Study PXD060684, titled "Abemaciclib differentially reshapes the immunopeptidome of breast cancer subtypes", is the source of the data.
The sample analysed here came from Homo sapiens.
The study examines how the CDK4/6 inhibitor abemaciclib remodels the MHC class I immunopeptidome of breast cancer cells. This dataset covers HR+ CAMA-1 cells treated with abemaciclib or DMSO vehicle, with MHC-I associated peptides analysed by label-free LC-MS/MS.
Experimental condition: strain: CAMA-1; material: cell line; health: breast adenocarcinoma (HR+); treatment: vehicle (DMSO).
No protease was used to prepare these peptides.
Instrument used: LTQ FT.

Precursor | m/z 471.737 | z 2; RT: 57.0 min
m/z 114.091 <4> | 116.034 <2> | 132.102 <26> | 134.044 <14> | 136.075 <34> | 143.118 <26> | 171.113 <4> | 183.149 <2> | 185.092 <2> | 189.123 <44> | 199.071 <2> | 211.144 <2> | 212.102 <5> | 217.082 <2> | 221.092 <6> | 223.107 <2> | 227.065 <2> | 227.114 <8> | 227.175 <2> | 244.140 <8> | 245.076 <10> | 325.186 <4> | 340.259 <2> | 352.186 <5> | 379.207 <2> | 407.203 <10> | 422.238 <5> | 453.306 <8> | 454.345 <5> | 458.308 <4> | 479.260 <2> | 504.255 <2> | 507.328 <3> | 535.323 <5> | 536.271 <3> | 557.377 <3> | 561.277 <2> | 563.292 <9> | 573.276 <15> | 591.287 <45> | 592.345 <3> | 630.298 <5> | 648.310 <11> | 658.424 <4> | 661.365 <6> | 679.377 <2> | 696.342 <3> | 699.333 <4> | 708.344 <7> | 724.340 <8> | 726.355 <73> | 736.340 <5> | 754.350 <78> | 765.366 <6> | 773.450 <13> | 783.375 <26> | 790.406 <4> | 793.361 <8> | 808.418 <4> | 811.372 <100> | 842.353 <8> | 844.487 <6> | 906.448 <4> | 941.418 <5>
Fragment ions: 132.10: y1 +L, 189.12: y2 +G, 352.19: y3 +Y, 536.27: y5 +PS, 699.33: y6 +Y, 244.14: b2 +SR, 407.20: b3 +Y, 504.26: b4 +P, 591.29: b5 +S, 754.35: b6 +Y, 811.37: b7 +G, 114.09: y1-H2O, 227.11: b2-NH3, 573.28: b5-H2O, 736.34: b6-H2O, 793.36: b7-H2O, 379.21: a3, 563.29: a5, 726.36: a6, 783.38: a7, 185.09: int(PS), 221.09: int(YG), 136.08: imm. Y
Assignment: SRYPSYGL
ID confidence: confident
Matched intensity: 70%
Backbone bonds with an ion: 6 of 7
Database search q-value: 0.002
Protein's organism: Bos taurus
Order not shown by the fragments: S1-R2
Further peaks fit a co-eluting peptide: VADTVARVL, 2+, precursor 472.28. Ions: 171.11: b2, 458.31: y4, 557.38: y5, 658.42: y6, 773.45: y7, 844.49: y8